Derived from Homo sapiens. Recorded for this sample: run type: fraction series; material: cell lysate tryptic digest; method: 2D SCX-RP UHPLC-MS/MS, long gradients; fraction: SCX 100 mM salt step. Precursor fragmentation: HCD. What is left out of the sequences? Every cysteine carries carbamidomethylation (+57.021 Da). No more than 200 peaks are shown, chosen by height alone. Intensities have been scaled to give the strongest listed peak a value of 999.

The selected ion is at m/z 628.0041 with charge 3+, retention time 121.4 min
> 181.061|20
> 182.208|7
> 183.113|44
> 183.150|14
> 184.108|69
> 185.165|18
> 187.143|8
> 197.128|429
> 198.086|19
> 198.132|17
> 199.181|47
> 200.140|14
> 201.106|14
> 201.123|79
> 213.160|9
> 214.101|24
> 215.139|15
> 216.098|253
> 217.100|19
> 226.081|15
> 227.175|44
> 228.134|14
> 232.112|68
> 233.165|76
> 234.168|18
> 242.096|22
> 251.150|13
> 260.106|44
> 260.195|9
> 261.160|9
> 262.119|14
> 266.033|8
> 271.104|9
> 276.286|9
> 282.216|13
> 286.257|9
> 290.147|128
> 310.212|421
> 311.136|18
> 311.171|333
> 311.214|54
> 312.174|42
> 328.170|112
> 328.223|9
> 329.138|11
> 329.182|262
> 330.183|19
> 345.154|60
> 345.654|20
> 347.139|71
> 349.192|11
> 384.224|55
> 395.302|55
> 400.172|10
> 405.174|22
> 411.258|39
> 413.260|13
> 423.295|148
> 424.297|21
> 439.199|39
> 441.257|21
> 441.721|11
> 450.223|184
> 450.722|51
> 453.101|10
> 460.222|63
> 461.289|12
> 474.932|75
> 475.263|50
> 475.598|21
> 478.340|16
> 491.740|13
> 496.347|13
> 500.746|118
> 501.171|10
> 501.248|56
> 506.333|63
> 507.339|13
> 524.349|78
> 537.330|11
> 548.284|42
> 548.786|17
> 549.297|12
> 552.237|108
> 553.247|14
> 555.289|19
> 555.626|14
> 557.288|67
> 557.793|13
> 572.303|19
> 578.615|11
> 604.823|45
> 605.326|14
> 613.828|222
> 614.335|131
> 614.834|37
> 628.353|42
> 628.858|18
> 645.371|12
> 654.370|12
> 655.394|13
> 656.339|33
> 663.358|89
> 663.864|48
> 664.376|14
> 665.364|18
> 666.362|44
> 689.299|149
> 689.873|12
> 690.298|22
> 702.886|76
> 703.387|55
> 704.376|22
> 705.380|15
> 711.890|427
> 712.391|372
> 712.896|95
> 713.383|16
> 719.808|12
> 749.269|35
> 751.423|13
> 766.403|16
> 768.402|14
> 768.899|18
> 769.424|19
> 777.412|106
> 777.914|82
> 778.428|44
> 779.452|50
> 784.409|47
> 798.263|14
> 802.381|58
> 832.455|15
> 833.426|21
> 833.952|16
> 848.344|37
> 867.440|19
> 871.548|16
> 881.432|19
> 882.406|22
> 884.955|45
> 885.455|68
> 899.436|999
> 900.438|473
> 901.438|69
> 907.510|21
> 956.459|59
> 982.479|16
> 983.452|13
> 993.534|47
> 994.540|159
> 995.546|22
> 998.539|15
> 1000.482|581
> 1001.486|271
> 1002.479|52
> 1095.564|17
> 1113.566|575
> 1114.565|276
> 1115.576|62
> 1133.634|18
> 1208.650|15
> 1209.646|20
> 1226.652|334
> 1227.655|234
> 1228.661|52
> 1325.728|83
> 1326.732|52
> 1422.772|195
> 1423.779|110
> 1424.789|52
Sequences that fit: {"ISQMPVILTPLHFDRD": "99%"}
PTMs: none | Molecular formula: C85H136N22O24S | Mass error: +4.6 ppm | Matched intensity: 83% | Taxon: Homo sapiens | Neutral mass: 1880.990 Da | Residues the ladder does not order: R15-D16
Assignments: 183.11 -> b2-H2O, 185.17 -> int(VI-CO), 187.14 -> int(LT-CO), 197.13 -> int(PV), 198.09 -> int(SQ-H2O), 198.13 -> int(PV) iso1, 199.18 -> int(IL-CO), 201.12 -> b2, 213.16 -> int(VI), 215.14 -> int(LT), 216.10 -> int(SQ), 217.10 -> int(SQ) iso1, 227.18 -> int(IL), 232.11 -> int(QM-CO), 251.15 -> int(LH), 260.11 -> int(QM), 290.15 -> y2, 310.21 -> int(PVI), 311.17 -> b3-H2O, 311.21 -> int(PVI) iso1, 312.17 -> b3-H2O iso1, 328.17 -> int(MPV), 328.22 -> int(ILT), 329.18 -> b3, 330.18 -> b3 iso1, 345.15 -> y5^2, 345.65 -> y5^2 iso1, 347.14 -> int(SQM), 405.17 -> y3, 423.30 -> int(PVIL), 424.30 -> int(PVIL) iso1, 450.22 -> y7^2, 450.72 -> y7^2 iso1, 460.22 -> b4, 491.74 -> y8-H2O^2, 500.75 -> y8^2, 501.25 -> y8^2 iso1, 548.28 -> y9-H2O^2, 548.79 -> y9-H2O^2 iso1, 552.24 -> y4, 557.29 -> y9^2, 557.79 -> y9^2 iso1, 604.82 -> y10-H2O^2, 605.33 -> y10-H2O^2 iso1, 613.83 -> y10^2, 614.34 -> y10^2 iso1, 614.83 -> y10^2 iso2, 656.34 -> b6, 663.36 -> y11^2, 663.86 -> y11^2 iso1, 689.30 -> y5, 690.30 -> y5 iso1, 702.89 -> y12-H2O^2, 703.39 -> y12-H2O^2 iso1, 711.89 -> y12^2, 712.39 -> y12^2 iso1, 712.90 -> y12^2 iso2, 751.42 -> b7-H2O, 766.40 -> int(PLHFDR), 768.40 -> y13-H2O^2, 768.90 -> y13-NH3^2, 769.42 -> b7, 777.41 -> y13^2, 777.91 -> y13^2 iso1, 802.38 -> y6, 881.43 -> y7-H2O, 882.41 -> y7-NH3, 884.96 -> y15^2, 885.46 -> y15^2 iso1, 899.44 -> y7, 900.44 -> y7 iso1, 901.44 -> y7 iso2, 982.48 -> y8-H2O, 983.45 -> y8-NH3, 1000.48 -> y8, 1001.49 -> y8 iso1, 1095.56 -> y9-H2O, 1113.57 -> y9, 1114.57 -> y9 iso1, 1115.58 -> y9 iso2, 1208.65 -> y10-H2O, 1209.65 -> y10-H2O iso1, 1226.65 -> y10, 1227.66 -> y10 iso1, 1228.66 -> y10 iso2, 1325.73 -> y11, 1326.73 -> y11 iso1, 1422.77 -> y12, 1423.78 -> y12 iso1, 1424.79 -> y12 iso2